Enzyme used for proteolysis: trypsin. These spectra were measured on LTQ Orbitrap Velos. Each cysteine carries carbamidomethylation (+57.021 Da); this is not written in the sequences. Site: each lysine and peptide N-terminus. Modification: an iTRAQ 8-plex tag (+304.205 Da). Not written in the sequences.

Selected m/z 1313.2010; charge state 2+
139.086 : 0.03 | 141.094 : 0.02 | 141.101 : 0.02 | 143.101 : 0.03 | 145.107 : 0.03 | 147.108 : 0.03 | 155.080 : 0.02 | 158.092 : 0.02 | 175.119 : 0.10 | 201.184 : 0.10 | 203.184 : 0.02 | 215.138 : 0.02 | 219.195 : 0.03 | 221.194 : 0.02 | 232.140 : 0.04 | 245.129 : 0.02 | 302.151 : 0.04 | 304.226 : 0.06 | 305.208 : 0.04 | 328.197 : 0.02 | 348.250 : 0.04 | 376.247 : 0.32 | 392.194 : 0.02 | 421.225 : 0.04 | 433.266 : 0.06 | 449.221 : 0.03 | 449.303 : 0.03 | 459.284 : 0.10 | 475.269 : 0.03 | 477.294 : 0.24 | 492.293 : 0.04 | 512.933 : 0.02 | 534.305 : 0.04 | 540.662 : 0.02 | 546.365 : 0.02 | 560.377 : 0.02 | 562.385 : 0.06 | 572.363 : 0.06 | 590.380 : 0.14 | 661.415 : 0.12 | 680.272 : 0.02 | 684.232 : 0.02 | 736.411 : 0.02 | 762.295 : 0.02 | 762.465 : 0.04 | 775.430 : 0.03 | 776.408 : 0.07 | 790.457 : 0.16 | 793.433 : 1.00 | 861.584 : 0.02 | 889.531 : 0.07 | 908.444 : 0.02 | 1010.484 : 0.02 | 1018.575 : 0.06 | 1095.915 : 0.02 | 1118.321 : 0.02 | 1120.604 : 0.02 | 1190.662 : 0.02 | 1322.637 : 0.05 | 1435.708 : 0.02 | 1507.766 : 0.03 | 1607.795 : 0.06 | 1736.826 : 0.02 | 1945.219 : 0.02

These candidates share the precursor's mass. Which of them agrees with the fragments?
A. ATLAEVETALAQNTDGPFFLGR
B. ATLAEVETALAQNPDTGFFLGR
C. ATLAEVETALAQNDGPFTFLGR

ATLAEVETALAQNTDGPFFLGR, choice A. The counts of b and y ions that match are 17 for A, 15 for B and 15 for C.

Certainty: very strong
Annotated peaks: 155.080 [int GP]; 158.092 [y1-17]; 175.119 [y1]; 215.138 [int TL]; 232.140 [y2]; 245.129 [int PF]; 302.151 [int GPF]; 328.197 [y3-17]; 348.250 [a1]; 376.247 [b1]; 392.194 [int PFF]; 449.303 [a2]; 459.284 [b2-18]; 475.269 [y4-17]; 477.294 [b2]; 492.293 [y4]; 562.385 [a3]; 572.363 [b3-18]; 590.380 [b3]; 661.415 [b4]; 736.411 [y6]; 762.465 [a5]; 776.408 [y7-17]; 790.457 [b5]; 793.433 [y7]; 889.531 [b6]; 1018.575 [b7]; 1190.662 [b9]; 1322.637 [y12]; 1435.708 [y13]; 1607.795 [y15]; 1736.826 [y16]